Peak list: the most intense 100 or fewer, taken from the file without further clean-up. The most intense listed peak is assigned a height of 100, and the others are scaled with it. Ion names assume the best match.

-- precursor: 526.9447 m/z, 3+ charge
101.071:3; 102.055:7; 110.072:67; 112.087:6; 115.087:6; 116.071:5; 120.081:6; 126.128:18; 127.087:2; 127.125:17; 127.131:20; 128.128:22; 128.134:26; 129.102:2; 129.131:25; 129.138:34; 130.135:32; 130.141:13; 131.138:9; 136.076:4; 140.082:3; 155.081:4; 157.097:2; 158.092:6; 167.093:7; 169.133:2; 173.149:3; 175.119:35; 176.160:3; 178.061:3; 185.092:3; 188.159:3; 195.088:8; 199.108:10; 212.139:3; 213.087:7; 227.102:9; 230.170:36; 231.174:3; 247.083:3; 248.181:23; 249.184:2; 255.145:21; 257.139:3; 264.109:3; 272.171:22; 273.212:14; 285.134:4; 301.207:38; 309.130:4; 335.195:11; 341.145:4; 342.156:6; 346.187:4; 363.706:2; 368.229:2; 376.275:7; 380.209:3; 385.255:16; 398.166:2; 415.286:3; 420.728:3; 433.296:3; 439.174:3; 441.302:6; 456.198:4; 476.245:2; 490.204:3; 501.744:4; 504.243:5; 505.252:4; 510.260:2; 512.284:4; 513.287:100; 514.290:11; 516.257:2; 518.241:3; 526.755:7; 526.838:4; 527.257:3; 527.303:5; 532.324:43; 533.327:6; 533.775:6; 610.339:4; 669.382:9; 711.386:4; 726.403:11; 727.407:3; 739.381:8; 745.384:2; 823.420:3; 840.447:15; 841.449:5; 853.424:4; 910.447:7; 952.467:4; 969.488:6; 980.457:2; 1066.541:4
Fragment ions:
513.287,b3
110.072,imm(H)
532.324,y4
301.207,b1
230.170,tag ion
175.119,y1
129.138,reporter
130.135,reporter
128.134,reporter
129.131,reporter
128.128,reporter
272.171,y2
255.145,y2-NH3
127.131,reporter
126.128,reporter
127.125,reporter
385.255,y3
840.447,y7
273.212,a1
130.141,reporter
726.403,y6
335.195,y5²⁺
514.290,b3 iso1
199.108,PE-CO internal
669.382,y5
227.102,PE internal
131.138,reporter
739.381,b5
195.088,GH internal
102.055,imm(E)
167.093,GH-CO internal
910.447,b7
213.087,PD internal
158.092,y1-NH3
533.775,y9²⁺
533.327,y4 iso1
342.156,GHF internal
969.488,y8
120.081,imm(F)
112.087,imm(R-NH3)
841.449,y7 iso1
711.386,a5
285.134,HF internal
456.198,NGHF internal
610.339,b4
853.424,b6
341.145,PEN internal
309.130,NGH internal
1066.541,y9
952.467,y8-NH3
185.092,PD-CO internal
231.174,tag ion iso1
420.728,y7²⁺
727.407,y6 iso1
257.139,HF-CO internal
823.420,y7-NH3
363.706,y6²⁺
368.229,y3-NH3
398.166,PENG internal
476.245,y8-H2O²⁺
Rank 1: (tmt)-APDPENGHFLPR
Confidence in the match: confident, 99%
PTMs: a TMT 6/10/11-plex tag on the N-terminus
Theoretical neutral mass: 1577.8153 Da
Share of listed intensity explained: 84%
Backbone bonds with an ion: 10 of 11
Neutral mass: 1577.812 Da

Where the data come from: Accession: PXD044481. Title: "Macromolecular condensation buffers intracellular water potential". Sample species: Mus musculus. The sample: material: primary lung fibroblasts; tmt channels: control, hypoosmotic, hyperosmotic, low temperature, high temperature (duplicates) mixed in one run. The sample was digested using trypsin. MS/MS on Q Exactive, fragmentation by HCD.